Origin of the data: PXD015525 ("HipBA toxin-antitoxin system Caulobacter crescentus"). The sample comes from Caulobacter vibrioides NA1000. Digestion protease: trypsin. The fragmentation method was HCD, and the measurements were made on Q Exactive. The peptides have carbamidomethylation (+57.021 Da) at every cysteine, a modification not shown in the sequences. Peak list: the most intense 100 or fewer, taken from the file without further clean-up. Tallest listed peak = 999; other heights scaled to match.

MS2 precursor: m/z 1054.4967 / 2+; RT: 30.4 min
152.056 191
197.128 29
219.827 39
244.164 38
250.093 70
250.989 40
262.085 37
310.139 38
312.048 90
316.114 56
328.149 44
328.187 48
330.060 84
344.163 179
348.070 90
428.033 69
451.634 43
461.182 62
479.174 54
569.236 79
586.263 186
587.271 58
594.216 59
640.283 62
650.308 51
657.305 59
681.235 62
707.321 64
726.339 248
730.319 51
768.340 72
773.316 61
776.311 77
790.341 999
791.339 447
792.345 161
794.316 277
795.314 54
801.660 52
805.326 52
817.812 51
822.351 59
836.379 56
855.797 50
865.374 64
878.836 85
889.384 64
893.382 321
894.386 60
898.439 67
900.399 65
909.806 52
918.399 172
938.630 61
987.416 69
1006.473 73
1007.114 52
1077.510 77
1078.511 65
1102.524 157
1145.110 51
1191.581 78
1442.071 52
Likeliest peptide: ADEYSDLVIALQPVM(ox)NQAD (99%)
Modifications: oxidation on M15
Molecular formula: C90H142N22O34S
Monoisotopic mass: 2106.9780 Da
Precursor mass error: +0.4 ppm
Matched intensity: 64%
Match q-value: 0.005
Species: Caulobacter vibrioides
Observed mass: 2106.979 Da
Order taken from the database: A1-E3, S5-D6, P13-V14, M15-D19
What each peak is: 790.34 (y7), 791.34 (y7 13C), 893.38 (b8), 794.32 (b7), 726.34 (y7-CH4SO), 586.26 (internal-PVM(ox)NQ), 344.16 (internal-PVM(ox)), 918.40 (y8), 792.35 (y7 13C2), 1102.52 (y10), 776.31 (b7-H2O), 1077.51 (b10), 1006.47 (b9), 1078.51 (b10 13C), 681.24 (b6), 461.18 (internal-M(ox)NQA), 773.32 (y7-NH3), 894.39 (b8 13C), 594.22 (y5), 657.31 (internal-PVM(ox)NQA), 587.27 (internal-PVM(ox)NQ 13C), 316.11 (b3), 479.17 (b4), 795.31 (b7 13C), 328.19 (internal-DLV), 262.09 (internal-M(ox)N), 197.13 (internal-PV)